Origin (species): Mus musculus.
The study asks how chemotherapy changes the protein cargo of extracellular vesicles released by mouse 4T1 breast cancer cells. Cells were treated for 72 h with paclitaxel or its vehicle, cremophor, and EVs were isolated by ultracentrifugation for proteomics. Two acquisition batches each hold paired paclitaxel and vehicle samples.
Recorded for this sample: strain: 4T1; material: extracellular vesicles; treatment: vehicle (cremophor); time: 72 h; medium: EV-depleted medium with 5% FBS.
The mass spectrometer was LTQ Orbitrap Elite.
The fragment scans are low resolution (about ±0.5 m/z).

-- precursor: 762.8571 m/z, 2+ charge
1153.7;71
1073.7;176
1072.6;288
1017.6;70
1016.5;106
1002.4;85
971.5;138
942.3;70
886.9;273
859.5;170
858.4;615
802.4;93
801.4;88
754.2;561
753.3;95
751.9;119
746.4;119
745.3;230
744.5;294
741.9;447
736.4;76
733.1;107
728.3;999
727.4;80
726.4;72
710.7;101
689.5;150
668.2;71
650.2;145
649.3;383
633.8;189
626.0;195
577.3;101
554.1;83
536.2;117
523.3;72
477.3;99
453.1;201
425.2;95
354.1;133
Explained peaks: none made
Peptide call: unidentified